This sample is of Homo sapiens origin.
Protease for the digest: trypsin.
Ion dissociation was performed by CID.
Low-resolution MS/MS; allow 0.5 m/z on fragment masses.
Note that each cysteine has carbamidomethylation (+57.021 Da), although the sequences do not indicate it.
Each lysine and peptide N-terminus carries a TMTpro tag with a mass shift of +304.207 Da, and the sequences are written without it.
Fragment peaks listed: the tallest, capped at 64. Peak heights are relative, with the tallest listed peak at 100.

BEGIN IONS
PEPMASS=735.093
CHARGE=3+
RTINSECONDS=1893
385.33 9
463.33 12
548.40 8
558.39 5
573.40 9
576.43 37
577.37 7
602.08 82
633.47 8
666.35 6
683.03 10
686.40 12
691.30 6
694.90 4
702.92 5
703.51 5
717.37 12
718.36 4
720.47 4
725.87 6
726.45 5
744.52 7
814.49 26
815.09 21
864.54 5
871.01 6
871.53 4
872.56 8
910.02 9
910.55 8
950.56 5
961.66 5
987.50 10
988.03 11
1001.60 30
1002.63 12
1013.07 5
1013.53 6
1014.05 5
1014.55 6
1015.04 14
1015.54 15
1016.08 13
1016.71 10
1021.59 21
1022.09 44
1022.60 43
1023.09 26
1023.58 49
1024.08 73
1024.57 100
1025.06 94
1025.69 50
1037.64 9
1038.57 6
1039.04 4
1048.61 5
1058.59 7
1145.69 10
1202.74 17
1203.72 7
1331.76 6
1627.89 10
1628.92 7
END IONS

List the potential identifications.
GTLPAQEGPSGSKPLR
Estimated confidence: firm, 99%

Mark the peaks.
- 385.33: y3
- 463.33: b2
- 548.40: a3
- 558.39: b3-H2O
- 573.40: y8^2+
- 576.43: b3
- 577.37: b3 13C
- 602.08: y9^2+
- 666.35: y10^2+
- 726.45: b5-H2O
- 744.52: b5
- 814.49: y13^2+
- 871.01: y14^2+
- 872.56: b6
- 910.02: b13^2+
- 961.66: y6
- 1001.60: b7
- 1002.63: b7 13C
- 1015.54: b15^2+
- 1048.61: y7
- 1058.59: b8
- 1145.69: y8
- 1202.74: y9
- 1203.72: y9 13C
- 1331.76: y10
- 1627.89: y13
- 1628.92: y13 13C

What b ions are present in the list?
b2, b3, b5, b6, b7, b8, b13 and b15.

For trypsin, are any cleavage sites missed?
None.

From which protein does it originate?
Uncharacterized protein C15orf39 (C15orf39, Q6ZRI6), residues 550 to 565.